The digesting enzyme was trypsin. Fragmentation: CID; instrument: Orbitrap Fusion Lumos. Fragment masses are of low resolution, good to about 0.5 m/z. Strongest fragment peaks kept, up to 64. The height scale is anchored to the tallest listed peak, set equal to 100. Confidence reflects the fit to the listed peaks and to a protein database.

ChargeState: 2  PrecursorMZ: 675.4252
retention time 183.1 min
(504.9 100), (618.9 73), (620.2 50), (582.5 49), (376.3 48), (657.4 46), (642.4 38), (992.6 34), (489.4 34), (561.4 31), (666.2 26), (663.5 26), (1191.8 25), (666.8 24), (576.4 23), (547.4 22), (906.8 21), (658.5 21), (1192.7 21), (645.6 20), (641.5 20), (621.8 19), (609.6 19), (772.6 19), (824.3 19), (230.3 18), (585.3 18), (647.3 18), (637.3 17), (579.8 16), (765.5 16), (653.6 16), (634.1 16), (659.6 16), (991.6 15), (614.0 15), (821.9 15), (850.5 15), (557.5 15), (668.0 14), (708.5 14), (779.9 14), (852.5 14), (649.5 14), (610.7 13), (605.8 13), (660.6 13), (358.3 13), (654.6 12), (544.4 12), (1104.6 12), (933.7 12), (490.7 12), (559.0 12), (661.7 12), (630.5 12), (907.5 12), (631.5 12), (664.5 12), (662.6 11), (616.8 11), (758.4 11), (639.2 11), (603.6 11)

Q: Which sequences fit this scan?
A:
* [+229.1629]-QGGLGPIRIPL, probability 99%

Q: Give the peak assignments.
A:
708.5  y6
765.5  y7
992.6  y10
358.3  b1
585.3  b4
642.4  b5
852.5  b7
504.9  b8++
561.4  b9++
991.6  b8-NH3
1104.6  b9-NH3
557.5  a4

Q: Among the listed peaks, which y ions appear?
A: y6, y7 and y10.

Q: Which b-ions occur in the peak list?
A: b1, b4, b5, b7, b8 and b9.

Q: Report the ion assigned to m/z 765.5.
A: For m/z 765.5, the assignment is y7: the last 7 residues (GPIRIPL), charge 1+.

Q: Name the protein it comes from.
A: Peroxiredoxin-4 (Prdx4, Q9Z0V5), residues 168 to 178.